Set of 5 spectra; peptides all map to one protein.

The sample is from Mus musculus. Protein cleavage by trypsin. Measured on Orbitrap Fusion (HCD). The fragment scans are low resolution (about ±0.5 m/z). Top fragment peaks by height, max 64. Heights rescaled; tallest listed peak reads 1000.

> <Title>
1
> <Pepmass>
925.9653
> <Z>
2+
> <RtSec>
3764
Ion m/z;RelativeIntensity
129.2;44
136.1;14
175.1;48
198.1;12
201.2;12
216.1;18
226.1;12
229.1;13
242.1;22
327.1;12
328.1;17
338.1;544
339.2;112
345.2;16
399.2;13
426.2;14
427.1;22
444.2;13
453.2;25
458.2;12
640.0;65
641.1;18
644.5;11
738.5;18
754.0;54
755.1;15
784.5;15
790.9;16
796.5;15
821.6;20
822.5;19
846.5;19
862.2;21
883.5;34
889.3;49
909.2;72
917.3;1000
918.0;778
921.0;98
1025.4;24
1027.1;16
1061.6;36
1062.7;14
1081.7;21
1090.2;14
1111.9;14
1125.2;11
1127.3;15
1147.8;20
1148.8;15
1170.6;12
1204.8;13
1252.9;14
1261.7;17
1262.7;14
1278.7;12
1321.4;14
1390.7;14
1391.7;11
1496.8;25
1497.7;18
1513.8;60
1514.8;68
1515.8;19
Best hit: QSEVESIQEVLRDYR, probability 99%
Fragment assignments:
- 175.1: y1
- 338.1: y2
- 453.2: y3
- 821.6: y6
- 640.0: y10 2+
- 754.0: y12 2+
- 862.2: y14 2+
- 1513.8: b13
- 1061.6: y8-NH3
- 427.1: b4-NH3
- 883.5: b8-H2O
- 1496.8: b13-NH3
- 917.3: parent-H2O 2+
- 1062.7: y8-NH3 M+1
- 1497.7: b13-NH3 M+1
- 1514.8: b13 M+1

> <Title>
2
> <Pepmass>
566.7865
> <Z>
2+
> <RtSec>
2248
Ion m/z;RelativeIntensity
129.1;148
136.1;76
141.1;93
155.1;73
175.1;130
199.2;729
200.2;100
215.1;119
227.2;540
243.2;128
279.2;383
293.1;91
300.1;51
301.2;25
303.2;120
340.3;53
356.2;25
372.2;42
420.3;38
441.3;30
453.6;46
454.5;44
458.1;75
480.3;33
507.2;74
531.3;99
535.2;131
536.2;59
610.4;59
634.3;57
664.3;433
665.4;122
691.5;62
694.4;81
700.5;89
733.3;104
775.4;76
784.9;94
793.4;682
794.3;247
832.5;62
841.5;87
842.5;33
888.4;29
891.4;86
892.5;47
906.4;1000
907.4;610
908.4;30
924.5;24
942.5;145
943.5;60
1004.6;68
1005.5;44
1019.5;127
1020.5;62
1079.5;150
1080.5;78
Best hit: LLLEECEQR, probability 99%
Fragment assignments:
- 175.1: y1
- 303.2: y2
- 535.2: y4
- 664.3: y5
- 793.4: y6
- 906.4: y7
- 453.6: y7 2+
- 1019.5: y8
- 227.2: b2
- 340.3: b3
- 775.4: y6-H2O
- 888.4: y7-H2O
- 199.2: a2
- 441.3: a4
- 536.2: y4 M+1
- 665.4: y5 M+1
- 794.3: y6 M+1
- 907.4: y7 M+1
- 1020.5: y8 M+1

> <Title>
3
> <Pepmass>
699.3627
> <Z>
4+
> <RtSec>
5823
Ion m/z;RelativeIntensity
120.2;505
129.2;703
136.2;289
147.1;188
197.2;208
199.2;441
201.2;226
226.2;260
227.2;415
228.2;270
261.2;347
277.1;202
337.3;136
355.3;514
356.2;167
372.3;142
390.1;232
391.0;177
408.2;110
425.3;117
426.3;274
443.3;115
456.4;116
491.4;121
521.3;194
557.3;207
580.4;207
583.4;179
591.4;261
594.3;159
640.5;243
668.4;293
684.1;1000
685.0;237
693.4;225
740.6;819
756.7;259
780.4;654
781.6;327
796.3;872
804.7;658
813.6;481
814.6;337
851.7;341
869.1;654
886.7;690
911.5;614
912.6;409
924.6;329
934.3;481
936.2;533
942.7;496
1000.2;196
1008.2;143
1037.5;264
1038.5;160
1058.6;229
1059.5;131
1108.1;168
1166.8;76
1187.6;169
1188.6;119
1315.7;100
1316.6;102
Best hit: KLLPQAEMFEQLSNKLQQFMENK, probability 99%
Fragment assignments:
- 147.1: y1
- 261.2: y2
- 521.3: y4
- 668.4: y5
- 796.3: y6
- 924.6: y7
- 1037.5: y8
- 583.4: y9 2+
- 640.5: y10 2+
- 684.1: y11 2+
- 740.6: y12 2+
- 804.7: y13 2+
- 869.1: y14 2+
- 942.7: y15 2+
- 1008.2: y16 2+
- 1108.1: y18 2+
- 355.3: b3
- 580.4: b5
- 780.4: b7
- 911.5: b8
- 1058.6: b9
- 1187.6: b10
- 594.3: b10 2+
- 1315.7: b11
- 936.2: b16 2+
- 1000.2: b17 2+
- 129.2: y1-H2O
- 372.3: y3-H2O
- 337.3: b3-H2O
- 456.4: b8 2+ or y11 3+
- 120.2: imm. F
- 356.2: b3 M+1
- 781.6: b7 M+1
- 912.6: b8 M+1
- 1038.5: y8 M+1
- 1059.5: b9 M+1
- 1188.6: b10 M+1

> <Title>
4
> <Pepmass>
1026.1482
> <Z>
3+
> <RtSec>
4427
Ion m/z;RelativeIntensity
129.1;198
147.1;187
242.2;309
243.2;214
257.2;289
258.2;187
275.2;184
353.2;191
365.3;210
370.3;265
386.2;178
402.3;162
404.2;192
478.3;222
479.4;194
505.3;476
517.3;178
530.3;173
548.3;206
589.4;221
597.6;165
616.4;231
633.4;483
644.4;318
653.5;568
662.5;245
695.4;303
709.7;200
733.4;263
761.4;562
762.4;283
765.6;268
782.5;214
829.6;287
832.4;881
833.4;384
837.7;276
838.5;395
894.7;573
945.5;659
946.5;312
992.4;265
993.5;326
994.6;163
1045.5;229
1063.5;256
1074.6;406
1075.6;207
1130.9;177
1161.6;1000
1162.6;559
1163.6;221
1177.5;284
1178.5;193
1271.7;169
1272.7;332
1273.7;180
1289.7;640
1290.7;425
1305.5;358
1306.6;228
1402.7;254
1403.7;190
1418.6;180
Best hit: TYHDLCDGSANQLQQLQSELAQQTEQK, probability 99%
Fragment assignments:
- 147.1: y1
- 275.2: y2
- 404.2: y3
- 505.3: y4
- 633.4: y5
- 761.4: y6
- 832.4: y7
- 945.5: y8
- 1074.6: y9
- 1161.6: y10
- 1289.7: y11
- 1402.7: y12
- 402.3: b3
- 517.3: b4
- 733.4: b6
- 992.4: b9
- 1063.5: b10
- 1177.5: b11
- 589.4: b11 2+
- 1305.5: b12
- 653.5: b12 2+
- 1418.6: b13
- 709.7: b13 2+
- 837.7: b15 2+
- 894.7: b16 2+
- 129.1: y1-H2O
- 257.2: y2-H2O
- 386.2: y3-H2O
- 616.4: y5-NH3
- 1045.5: b10-H2O
- 1271.7: y11-H2O or y23-H2O 2+
- 762.4: y6 M+1
- 833.4: y7 M+1
- 946.5: y8 M+1
- 1075.6: y9 M+1
- 1162.6: y10 M+1
- 1178.5: b11 M+1
- 1290.7: y11 M+1
- 1306.6: b12 M+1
- 1403.7: y12 M+1

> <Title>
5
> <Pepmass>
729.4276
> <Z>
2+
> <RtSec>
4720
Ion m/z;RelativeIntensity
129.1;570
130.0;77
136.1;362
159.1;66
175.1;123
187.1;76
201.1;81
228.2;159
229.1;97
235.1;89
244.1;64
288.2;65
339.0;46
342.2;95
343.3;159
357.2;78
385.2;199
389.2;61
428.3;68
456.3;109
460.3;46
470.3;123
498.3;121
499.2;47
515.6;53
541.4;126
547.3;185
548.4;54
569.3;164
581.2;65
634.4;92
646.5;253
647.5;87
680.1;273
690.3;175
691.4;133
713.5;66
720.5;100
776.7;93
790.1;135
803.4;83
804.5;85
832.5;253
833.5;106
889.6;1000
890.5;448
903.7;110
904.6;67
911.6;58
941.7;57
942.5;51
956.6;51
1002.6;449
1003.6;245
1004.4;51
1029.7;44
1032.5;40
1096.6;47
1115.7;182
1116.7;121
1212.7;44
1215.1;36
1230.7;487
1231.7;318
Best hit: VKDLLGWVSTLAR, probability 99%
Fragment assignments:
- 175.1: y1
- 460.3: y4
- 547.3: y5
- 646.5: y6
- 832.5: y7
- 889.6: y8
- 1002.6: y9
- 1115.7: y10
- 1230.7: y11
- 680.1: y12 2+
- 228.2: b2
- 343.3: b3
- 456.3: b4
- 569.3: b5
- 911.6: b8
- 342.2: y3-NH3
- 428.3: a4
- 541.4: a5
- 720.5: parent-H2O 2+
- 159.1: imm. W
- 548.4: y5 M+1
- 647.5: y6 M+1
- 833.5: y7 M+1
- 890.5: y8 M+1
- 1003.6: y9 M+1
- 1116.7: y10 M+1
- 1231.7: y11 M+1

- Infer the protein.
  Microtubule-actin cross-linking factor 1, isoforms 1/2/3/4 (Macf1, Q9QXZ0).